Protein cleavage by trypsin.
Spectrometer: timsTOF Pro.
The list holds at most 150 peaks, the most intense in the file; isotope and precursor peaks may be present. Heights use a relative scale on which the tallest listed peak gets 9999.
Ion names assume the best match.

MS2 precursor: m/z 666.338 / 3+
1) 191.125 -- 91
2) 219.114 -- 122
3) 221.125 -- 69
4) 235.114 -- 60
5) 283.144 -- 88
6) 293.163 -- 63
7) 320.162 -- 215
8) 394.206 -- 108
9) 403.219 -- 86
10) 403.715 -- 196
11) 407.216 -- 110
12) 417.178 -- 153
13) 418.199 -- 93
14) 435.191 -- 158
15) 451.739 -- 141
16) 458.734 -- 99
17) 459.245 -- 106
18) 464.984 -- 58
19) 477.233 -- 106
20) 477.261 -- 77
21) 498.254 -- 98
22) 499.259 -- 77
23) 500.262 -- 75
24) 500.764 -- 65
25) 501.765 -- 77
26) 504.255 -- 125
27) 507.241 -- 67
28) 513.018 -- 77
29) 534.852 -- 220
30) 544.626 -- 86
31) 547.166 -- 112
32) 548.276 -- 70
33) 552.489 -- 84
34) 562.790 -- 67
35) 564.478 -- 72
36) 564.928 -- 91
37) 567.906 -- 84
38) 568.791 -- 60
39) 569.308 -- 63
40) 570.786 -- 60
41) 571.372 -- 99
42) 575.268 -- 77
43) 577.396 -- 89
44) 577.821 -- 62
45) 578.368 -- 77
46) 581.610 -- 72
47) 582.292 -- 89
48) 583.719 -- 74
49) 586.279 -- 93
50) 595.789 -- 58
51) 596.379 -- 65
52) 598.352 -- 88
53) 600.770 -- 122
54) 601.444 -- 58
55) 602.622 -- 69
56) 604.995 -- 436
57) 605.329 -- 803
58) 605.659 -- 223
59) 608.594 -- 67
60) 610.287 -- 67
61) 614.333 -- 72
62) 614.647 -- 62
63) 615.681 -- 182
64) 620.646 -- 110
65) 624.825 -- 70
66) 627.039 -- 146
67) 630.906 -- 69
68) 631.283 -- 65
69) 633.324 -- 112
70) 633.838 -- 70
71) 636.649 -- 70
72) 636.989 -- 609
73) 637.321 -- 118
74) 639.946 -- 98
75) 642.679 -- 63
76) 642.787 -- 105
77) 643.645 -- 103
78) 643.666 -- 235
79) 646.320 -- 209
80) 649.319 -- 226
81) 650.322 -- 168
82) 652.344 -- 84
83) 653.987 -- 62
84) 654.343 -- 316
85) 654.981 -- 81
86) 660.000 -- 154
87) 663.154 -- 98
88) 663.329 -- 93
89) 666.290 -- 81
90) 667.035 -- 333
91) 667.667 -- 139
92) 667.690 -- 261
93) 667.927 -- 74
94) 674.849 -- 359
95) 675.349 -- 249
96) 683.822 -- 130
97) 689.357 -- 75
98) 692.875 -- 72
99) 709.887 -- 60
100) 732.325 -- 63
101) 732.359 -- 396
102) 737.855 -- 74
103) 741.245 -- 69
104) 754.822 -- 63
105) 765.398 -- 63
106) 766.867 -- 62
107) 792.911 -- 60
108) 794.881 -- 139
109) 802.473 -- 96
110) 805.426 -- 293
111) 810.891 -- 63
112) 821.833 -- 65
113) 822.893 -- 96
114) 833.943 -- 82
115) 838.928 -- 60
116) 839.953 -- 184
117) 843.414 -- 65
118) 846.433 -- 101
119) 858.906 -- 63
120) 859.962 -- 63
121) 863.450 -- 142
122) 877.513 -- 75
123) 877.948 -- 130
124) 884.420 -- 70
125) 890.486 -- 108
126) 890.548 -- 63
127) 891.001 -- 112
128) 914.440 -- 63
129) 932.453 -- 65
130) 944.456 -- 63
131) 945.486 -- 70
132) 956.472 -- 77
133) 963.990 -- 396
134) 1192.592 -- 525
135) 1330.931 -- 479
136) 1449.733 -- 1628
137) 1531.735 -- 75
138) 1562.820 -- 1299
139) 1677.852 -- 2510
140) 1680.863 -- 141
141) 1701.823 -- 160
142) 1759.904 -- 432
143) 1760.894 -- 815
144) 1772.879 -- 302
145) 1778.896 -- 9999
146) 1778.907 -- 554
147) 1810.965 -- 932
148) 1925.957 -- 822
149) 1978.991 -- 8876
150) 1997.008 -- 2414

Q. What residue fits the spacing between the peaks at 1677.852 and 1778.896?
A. The observed gap, 101.044, agrees with the residue mass of threonine (T), 101.048.

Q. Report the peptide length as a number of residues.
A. Its length is 17 residues.

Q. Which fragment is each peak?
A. {"498.254": "y4+", "732.359": "y6+ +FS", "1192.592": "y10+", "674.849": "y11++ +R", "1449.733": "y12+ +T", "1562.820": "y13+ +L", "1677.852": "y14+ +D", "1778.896": "y15+ +T", "1925.957": "y16+ +F", "219.114": "b2+ +AF", "320.162": "b3+ +T", "435.191": "b4+ +D", "548.276": "b5+ +L", "649.319": "b6+ +T", "805.426": "b7+ +R", "403.219": "b7++", "451.739": "b8++ +P", "633.324": "b11++ +YSL", "1760.894": "y15-H2O+", "417.178": "b4-H2O+", "394.206": "b7-H2O++", "624.825": "b11-NH3++", "822.893": "b14-H2O++", "1997.008": "precursor+", "477.233": "FTDL internal", "504.255": "RPYS internal", "650.322": "b6+ 13C", "675.349": "y11++ 13C"}

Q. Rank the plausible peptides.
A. AFTDLTRPYSLFSYSTK
Confidence: very high

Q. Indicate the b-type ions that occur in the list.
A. b2, b3, b4, b5, b6, b7, b8 and b11.

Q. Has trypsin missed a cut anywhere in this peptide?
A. None.

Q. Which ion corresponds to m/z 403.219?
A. m/z 403.219: b7++, the first 7 residues (AFTDLTR), charge 2+.

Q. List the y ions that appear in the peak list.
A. y4, y6, y10, y11, y12, y13, y14, y15 and y16.